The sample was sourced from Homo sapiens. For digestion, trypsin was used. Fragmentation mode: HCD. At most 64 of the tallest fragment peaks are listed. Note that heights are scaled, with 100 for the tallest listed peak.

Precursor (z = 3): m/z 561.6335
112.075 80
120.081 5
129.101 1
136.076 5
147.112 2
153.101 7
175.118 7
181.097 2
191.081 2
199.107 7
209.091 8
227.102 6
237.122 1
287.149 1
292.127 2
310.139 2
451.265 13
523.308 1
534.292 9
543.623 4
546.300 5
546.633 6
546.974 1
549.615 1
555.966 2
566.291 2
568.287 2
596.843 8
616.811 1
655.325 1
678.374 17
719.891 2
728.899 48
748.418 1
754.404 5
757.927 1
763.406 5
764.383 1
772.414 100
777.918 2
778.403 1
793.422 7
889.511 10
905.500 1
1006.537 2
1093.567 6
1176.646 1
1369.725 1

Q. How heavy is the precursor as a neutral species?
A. Taking the proton mass 1.00728 off the m/z and then multiplying by 3 gives 1681.879 Da.

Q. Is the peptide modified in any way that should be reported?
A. Yes, record acetylation on the N-terminus.

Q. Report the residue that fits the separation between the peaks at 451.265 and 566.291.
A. The interval measures 115.026 and matches aspartate (D), residue mass 115.027.

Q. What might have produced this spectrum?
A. [Acetyl]-PSTYFRPILDYLR (0.99)

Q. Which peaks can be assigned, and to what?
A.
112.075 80 a1
120.081 5 F immonium
129.101 1 ?
136.076 5 Y immonium
147.112 2 ?
153.101 7 ?
175.118 7 y1
181.097 2 ?
191.081 2 ?
199.107 7 a2
209.091 8 b2-H2O
227.102 6 b2
237.122 1 ?
287.149 1 ?
292.127 2 ?
310.139 2 b3-H2O
451.265 13 y3
523.308 1 y8++
534.292 9 ?
543.623 4 ?
546.300 5 ?
546.633 6 ?
546.974 1 ?
549.615 1 ?
555.966 2 ?
566.291 2 y4
568.287 2 int TYFR
596.843 8 y9++
616.811 1 b10++
655.325 1 ?
678.374 17 y10++
719.891 2 y11-H2O++
728.899 48 y11++
748.418 1 ?
754.404 5 ?
757.927 1 ?
763.406 5 y12-H2O++
764.383 1 ?
772.414 100 y12++
777.918 2 ?
778.403 1 ?
793.422 7 ?
889.511 10 y7
905.500 1 ?
1006.537 2 ?
1093.567 6 ?
1176.646 1 ?
1369.725 1 ?